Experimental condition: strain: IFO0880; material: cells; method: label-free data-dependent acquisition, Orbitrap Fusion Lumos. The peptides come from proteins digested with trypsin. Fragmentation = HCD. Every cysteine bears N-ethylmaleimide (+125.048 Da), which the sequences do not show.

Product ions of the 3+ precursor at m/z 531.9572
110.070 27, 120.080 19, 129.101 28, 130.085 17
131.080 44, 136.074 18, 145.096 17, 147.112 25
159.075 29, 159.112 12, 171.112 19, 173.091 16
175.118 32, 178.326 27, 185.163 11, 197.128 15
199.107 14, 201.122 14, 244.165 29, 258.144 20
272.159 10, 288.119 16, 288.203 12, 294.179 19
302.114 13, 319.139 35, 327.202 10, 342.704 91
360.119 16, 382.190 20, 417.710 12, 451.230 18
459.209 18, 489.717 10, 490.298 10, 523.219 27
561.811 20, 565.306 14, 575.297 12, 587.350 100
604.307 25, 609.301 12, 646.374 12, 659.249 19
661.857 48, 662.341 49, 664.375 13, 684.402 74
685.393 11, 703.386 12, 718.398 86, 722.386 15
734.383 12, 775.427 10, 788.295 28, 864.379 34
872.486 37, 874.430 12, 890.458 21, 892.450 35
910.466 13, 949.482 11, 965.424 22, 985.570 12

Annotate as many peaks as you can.
m/z 175.118: y1
m/z 490.298: y4
m/z 587.350: y5
m/z 294.179: y5(2+)
m/z 684.402: y6
m/z 342.704: y6(2+)
m/z 872.486: y8
m/z 985.570: y9
m/z 561.811: y10(2+)
m/z 661.857: y12(2+)
m/z 718.398: y13(2+)
m/z 159.075: b2
m/z 272.159: b3
m/z 609.301: b6
m/z 722.386: b7
m/z 910.466: b9
m/z 892.450: b9-18
m/z 131.080: a2
m/z 244.165: a3
m/z 171.112: internal TP-28
m/z 199.107: internal TP
m/z 201.122: internal LS
m/z 451.230: internal IAEH
m/z 110.070: imm. H

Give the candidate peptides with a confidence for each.
SAIAEHLSTPPTLTR
How sure: confident

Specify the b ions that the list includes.
b2, b3, b6, b7 and b9.

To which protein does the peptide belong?
Exocyst complex component sec6 (Rt10032_c06g2588, A0A511KDW2, Rhodotorula toruloides), residues 14 to 28; it is shared, with other genes numbering 4.

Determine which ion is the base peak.
That peak, m/z 587.350, is y5: the last 5 residues (PTLTR), charge 1+.

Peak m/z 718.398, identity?
m/z 718.398, ion y13(2+), the last 13 residues (IAEHLSTPPTLTR), charge 2+.